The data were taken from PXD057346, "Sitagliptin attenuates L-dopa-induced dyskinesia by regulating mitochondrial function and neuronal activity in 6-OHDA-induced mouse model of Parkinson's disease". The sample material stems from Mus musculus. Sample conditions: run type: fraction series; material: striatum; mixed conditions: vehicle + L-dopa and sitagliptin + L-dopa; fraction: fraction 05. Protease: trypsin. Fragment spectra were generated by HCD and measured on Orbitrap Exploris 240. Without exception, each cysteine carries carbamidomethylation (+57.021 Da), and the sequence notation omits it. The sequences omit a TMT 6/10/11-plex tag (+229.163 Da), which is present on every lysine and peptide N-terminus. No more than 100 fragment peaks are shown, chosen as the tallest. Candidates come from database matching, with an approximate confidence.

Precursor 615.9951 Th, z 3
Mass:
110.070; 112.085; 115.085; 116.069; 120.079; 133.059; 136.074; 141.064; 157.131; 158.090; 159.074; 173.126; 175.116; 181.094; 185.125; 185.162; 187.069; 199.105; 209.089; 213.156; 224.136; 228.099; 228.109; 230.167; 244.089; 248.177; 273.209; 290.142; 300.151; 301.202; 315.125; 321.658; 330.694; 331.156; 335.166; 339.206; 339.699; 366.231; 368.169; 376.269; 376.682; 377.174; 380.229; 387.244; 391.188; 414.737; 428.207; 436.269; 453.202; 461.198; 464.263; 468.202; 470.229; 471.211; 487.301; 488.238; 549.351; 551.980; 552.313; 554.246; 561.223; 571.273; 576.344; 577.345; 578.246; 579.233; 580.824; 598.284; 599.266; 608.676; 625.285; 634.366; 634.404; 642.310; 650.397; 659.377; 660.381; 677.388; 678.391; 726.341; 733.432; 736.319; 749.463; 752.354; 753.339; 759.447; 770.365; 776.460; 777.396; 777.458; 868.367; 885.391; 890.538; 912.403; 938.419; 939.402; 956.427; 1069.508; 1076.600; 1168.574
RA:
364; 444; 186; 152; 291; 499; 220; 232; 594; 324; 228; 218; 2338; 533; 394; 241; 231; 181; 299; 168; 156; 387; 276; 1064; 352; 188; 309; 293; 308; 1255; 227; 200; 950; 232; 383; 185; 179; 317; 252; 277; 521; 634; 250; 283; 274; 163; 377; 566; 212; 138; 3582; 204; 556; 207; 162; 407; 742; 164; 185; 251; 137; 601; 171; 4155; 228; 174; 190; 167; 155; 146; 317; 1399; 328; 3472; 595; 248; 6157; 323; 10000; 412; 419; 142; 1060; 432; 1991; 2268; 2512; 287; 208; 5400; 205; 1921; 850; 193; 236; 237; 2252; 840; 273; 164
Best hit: AYLTVLADQATPTN[-17.0265]R
Estimated confidence: leaning
Alternative assignments: none found
Precursor neutral mass: 1844.963 Da
Ion assignments: y1 at 175.12, y4 at 470.23, y5 at 571.27, y6 at 642.31, y6^2+ at 321.66, y7 at 770.37, y8 at 885.39, y9 at 956.43, y10 at 1069.51, y11 at 1168.57, b1 at 301.20, b2 at 464.26, b3 at 577.35, b4 at 678.39, b5 at 777.46, b6 at 890.54, b8 at 1076.60, y1-17 at 158.09, y4-17 at 453.20, y5-17 at 554.25, y6-17 at 625.29, y7-18 at 752.35, y7-17 at 753.34, y7-18^2+ at 376.68, y7-17^2+ at 377.17, y8-17 at 868.37, y9-18 at 938.42, y9-17 at 939.40, b4-18 at 660.38, b5-18 at 759.45, a1 at 273.21, a2 at 436.27, a3 at 549.35, a4 at 650.40, a5 at 749.46, int. LA-28 at 157.13, int. AD-28 at 159.07, int. TP-18 at 181.09, int. LA at 185.13, int. VL-28 at 185.16, int. AD at 187.07, int. TP at 199.11, int. VL at 213.16, int. DQ at 244.09, int. LAD at 300.15, int. ADQ at 315.13, int. LADQ at 428.21, Imm-R-17 at 112.09, Imm-Y at 136.07, cleaved tag at 230.17